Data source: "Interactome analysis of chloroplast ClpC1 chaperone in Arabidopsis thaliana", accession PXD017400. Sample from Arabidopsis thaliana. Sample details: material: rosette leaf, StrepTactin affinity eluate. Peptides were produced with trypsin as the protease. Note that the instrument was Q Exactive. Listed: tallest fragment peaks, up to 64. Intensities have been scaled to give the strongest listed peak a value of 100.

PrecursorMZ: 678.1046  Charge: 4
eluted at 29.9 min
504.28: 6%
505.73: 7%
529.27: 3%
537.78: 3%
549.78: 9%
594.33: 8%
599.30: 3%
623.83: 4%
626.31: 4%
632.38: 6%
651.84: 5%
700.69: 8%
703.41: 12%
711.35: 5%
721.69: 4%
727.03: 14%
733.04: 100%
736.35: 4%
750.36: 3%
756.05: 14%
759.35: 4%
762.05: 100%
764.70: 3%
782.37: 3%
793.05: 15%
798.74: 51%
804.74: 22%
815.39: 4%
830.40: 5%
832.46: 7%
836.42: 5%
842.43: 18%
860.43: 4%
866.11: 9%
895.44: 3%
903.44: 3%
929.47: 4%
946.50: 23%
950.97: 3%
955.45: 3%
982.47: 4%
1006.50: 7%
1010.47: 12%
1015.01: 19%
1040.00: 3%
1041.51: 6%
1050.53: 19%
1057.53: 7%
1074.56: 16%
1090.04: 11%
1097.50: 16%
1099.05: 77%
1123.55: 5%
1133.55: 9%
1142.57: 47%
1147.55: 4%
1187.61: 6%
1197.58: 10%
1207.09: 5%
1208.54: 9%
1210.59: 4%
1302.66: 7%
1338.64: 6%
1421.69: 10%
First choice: IALQSPAGAARGQADDIQNEAKELSR, very high
Calculated mass: 2708.3842 Da
Mass error: +1.9 ppm
Share of listed intensity explained: 69%
Bonds covered: 16 of 25
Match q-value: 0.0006
Measured neutral mass: 2708.389 Da
Residues the ladder does not order: G8-A9, A10-D15, E23-R26
Identified fragments:
504.28: 6% <y4+>
505.73: 7% <n/a>
529.27: 3% <y9-NH3++>
537.78: 3% <y9++>
549.78: 9% <n/a>
594.33: 8% <y10++>
599.30: 3% <n/a>
623.83: 4% <n/a>
626.31: 4% <n/a>
632.38: 6% <y5+>
651.84: 5% <y11++>
700.69: 8% <y20+++>
703.41: 12% <y6+>
711.35: 5% <n/a>
721.69: 4% <n/a>
727.03: 14% <n/a>
733.04: 100% <y21+++>
736.35: 4% <y13-NH3++>
750.36: 3% <n/a>
756.05: 14% <n/a>
759.35: 4% <n/a>
762.05: 100% <y22+++>
764.70: 3% <n/a>
782.37: 3% <n/a>
793.05: 15% <n/a>
798.74: 51% <n/a>
804.74: 22% <y23+++>
815.39: 4% <n/a>
830.40: 5% <n/a>
832.46: 7% <y7+>
836.42: 5% <n/a>
842.43: 18% <y24+++>
860.43: 4% <n/a>
866.11: 9% <y25+++>
895.44: 3% <n/a>
903.44: 3% <n/a>
929.47: 4% <y8-NH3+>
946.50: 23% <y8+>
950.97: 3% <y17++>
955.45: 3% <n/a>
982.47: 4% <n/a>
1006.50: 7% <y19-NH3++>
1010.47: 12% <n/a>
1015.01: 19% <y19++>
1040.00: 3% <n/a>
1041.51: 6% <y20-H2O++>
1050.53: 19% <y20++>
1057.53: 7% <y9-NH3+>
1074.56: 16% <y9+>
1090.04: 11% <y21-H2O++>
1097.50: 16% <n/a>
1099.05: 77% <y21++>
1123.55: 5% <n/a>
1133.55: 9% <y22-H2O++>
1142.57: 47% <y22++>
1147.55: 4% <n/a>
1187.61: 6% <n/a>
1197.58: 10% <y23-H2O++>
1207.09: 5% <n/a>
1208.54: 9% <n/a>
1210.59: 4% <n/a>
1302.66: 7% <y11+>
1338.64: 6% <n/a>
1421.69: 10% <n/a>